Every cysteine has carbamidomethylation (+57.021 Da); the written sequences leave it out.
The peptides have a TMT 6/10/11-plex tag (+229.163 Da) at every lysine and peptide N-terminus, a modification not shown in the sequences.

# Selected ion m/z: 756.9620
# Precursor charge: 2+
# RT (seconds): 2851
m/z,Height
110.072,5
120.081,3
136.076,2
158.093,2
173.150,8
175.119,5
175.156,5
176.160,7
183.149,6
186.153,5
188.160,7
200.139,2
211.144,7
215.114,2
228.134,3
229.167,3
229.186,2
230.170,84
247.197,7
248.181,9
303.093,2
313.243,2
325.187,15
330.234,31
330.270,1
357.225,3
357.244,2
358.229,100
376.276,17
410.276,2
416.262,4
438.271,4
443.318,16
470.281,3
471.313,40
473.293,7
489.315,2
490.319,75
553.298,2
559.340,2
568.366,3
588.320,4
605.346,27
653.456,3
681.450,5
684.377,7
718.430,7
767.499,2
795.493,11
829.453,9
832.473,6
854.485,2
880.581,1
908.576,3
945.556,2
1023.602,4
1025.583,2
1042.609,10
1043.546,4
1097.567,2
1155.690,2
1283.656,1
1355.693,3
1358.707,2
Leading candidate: QLPLNIN(deam)NK (confident)
Molecular formula: C62[13C]8H119N15[15N]2O19 | Calculated monoisotopic mass: 1511.9077 Da | Explained intensity: 80% | Backbone bonds with an ion: 8 of 8 | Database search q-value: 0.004 | Protein: Polyadenylate-binding protein (A1EAA0) | Location: 718-726 | Observed mass: 1511.909 Da
Interpreted peaks: 358.229 b1, 230.170 cleaved tag, 490.319 y2, 471.313 b2, 330.234 a1, 605.346 y3, 376.276 y1, 443.318 a2, 325.187 internal PLN, 795.493 b5, 1042.609 y7, 718.430 y4, 473.293 y2-NH3, 211.144 internal LP, 832.473 y5, 183.149 internal LP-CO, 681.450 b4, 438.271 internal LPLN, 1023.602 b7, 588.320 y3-NH3, 568.366 b3, 228.134 internal LN, 908.576 b6, 653.456 a4, 945.556 y6, 767.499 a5, 200.139 internal LN-CO, 1025.583 y7-NH3, 1155.690 y8, 553.298 internal PLNIN(deam), 880.581 a6

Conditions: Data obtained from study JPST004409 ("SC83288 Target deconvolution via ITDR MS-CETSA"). The sample was obtained from Plasmodium falciparum. Target deconvolution of the antimalarial compound SC83288 in live Plasmodium falciparum using isothermal dose-response mass spectrometry cellular thermal shift assay (ITDR-MS-CETSA). Cells were treated with a 10-point drug concentration range plus DMSO, heated at one of four temperatures (37, 50, 55, 60 °C), and the dose series was multiplexed by TMT labelling and split into 20 high-pH fractions per temperature. Sample details: run type: fraction series; material: live cells; treatment: SC83288 dose series and vehicle (DMSO); thermal challenge temperature: 37 °C; TMT channels: 10-point SC83288 concentration range and DMSO; fraction: 8. The peptides come from proteins digested with trypsin. Spectra were recorded on Q Exactive using HCD fragmentation.